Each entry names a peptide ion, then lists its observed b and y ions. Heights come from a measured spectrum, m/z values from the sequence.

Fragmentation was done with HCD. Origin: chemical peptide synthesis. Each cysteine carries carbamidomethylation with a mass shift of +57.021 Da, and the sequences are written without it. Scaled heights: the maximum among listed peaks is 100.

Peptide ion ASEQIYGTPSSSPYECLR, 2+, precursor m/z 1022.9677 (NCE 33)
159.076 3 b2
175.119 9 y1
288.119 4 b3
288.203 3 y2
416.178 21 b4
448.234 6 y3
529.262 6 b5
577.276 2 y4
837.392 17 y6
924.424 9 y7
1011.456 8 y8
1098.488 5 y9
1195.541 100 y10
1296.589 9 y11
1353.610 51 y12
1516.674 56 y13
1629.758 10 y14

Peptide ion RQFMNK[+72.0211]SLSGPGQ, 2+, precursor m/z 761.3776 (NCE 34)
147.076 40 y1
204.098 30 y2
285.167 5 b2
301.151 100 y3
358.172 53 y4
432.235 6 b3
439.221 4 b6²⁺
445.204 22 y5
482.737 2 b7²⁺
539.279 2 b8²⁺
558.288 4 y6
563.276 10 b4
645.320 3 y7
677.319 13 b5
688.343 1 b12²⁺
845.436 1 y8
877.435 16 b6
964.467 22 b7
1077.551 30 b8
1164.583 43 b9
1221.604 63 b10
1375.679 11 b12

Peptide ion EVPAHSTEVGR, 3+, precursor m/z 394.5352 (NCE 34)
166.108 1 y3²⁺
175.119 16 y1
229.118 5 b2
232.140 24 y2
331.209 39 y3
393.199 41 y7²⁺
428.717 11 y8²⁺
460.251 20 y4
477.244 9 y9²⁺
561.299 28 y5
648.331 100 y6
722.347 1 b7
785.390 20 y7
856.427 12 y8

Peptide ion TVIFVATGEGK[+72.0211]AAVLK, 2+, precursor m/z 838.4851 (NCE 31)
147.113 100 y1
201.123 79 b2
260.197 57 y2
314.207 38 b3
430.302 8 y4
461.276 7 b4
501.340 6 y5
560.344 1 b5
588.319 1 b11²⁺
732.429 2 b7
738.427 5 y14²⁺
758.477 6 y7
944.541 7 y9
1045.589 13 y10
1116.626 27 y11
1215.694 8 y12
1246.668 1 b12
1362.763 8 y13
1475.847 2 y14
1529.857 1 b15

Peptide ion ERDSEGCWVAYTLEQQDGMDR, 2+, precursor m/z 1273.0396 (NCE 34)
175.119 52 y1
286.151 5 b2
401.178 20 b3
478.208 100 y4
593.235 6 y5
617.253 15 b5
849.352 16 y7
978.395 6 y8
1091.479 6 y9
1119.452 8 b9
1190.490 9 b10
1192.526 12 y10
1208.518 9 y20²⁺
1353.553 6 b11
1355.590 12 y11
1426.627 13 y12
1525.695 4 y13
1696.727 6 b14
1711.774 7 y14
1928.827 5 y16

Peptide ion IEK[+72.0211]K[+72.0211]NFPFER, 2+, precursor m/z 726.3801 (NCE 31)
175.119 32 y1
243.134 21 b2
304.162 10 y2
379.208 1 b5²⁺
443.250 30 b3
451.230 10 y3
548.283 100 y4
605.317 13 y8²⁺
643.366 4 b4
695.351 29 y5
809.394 92 y6
904.477 5 b6
1009.510 53 y7
1209.626 41 y8
1338.669 4 y9

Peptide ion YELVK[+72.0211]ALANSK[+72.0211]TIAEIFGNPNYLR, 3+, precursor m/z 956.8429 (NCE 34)
175.119 53 y1
288.203 7 y2
293.113 38 b2
406.197 30 b3
565.309 9 y4
662.362 44 y5
705.382 15 b5
776.405 36 y6
776.419 36 b6
833.426 60 y7
980.495 100 y8
1093.579 31 y9
1222.621 29 y10
1293.659 41 y11

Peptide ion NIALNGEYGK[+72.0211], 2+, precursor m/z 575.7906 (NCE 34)
219.134 3 y1
228.134 100 b2
276.155 12 y2
299.171 73 b3
852.410 53 y7
923.447 36 y8
1036.531 5 y9

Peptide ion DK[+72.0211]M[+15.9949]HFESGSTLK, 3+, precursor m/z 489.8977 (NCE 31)
147.113 100 y1
260.197 10 y2
296.669 4 y6²⁺
300.626 5 b4²⁺
316.150 14 b2
361.245 4 y3
374.160 4 b5²⁺
448.277 16 y4
463.186 10 b3
503.254 6 y9²⁺
505.298 11 y5
510.708 4 b8²⁺
576.771 18 y10²⁺
592.330 48 y6
600.245 17 b4
676.829 6 y11²⁺
721.373 21 y7
747.313 4 b5
868.441 11 y8
1005.500 1 y9
1020.409 2 b8
1107.441 1 b9